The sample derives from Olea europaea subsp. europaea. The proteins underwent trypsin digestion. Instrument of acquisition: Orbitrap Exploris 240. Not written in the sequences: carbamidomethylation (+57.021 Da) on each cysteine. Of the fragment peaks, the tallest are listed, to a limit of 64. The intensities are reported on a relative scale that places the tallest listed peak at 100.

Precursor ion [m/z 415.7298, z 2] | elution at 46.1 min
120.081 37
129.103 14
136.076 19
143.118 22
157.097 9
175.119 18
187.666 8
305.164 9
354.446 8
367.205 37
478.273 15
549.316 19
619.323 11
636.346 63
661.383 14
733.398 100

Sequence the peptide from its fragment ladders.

For precursor m/z 415.7298 and charge 2+: neutral mass 829.445 Da.

y ladder, starting at 19.018 for water plus a proton, read from the C-terminus:
y1 175.119: +156.101 = R
y(n) 478.273: +303.154 = maybe F + R, or M(+15.99) + R; order not shown
y(n) 549.316: +71.043 = A
y(n) 636.346: +87.030 = S
y(n) 733.398: +97.052 = P
What is left from the last y ion to MH+: 97.05 = P

Result: PPSA{303.154}R, incomplete where a mass is shown.

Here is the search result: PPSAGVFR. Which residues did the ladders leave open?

- GVF: calculated 303.158, observed 303.154
Calculated mass 829.445 Da; observed 829.445 Da.

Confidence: 0.99
Fragment matches: 120.081 imm(F) | 129.103 internal GV-CO | 157.097 internal GV | 175.119 y1 | 305.164 y2-NH3 | 367.205 y7++ | 478.273 y4 | 549.316 y5 | 619.323 y6-NH3 | 636.346 y6 | 733.398 y7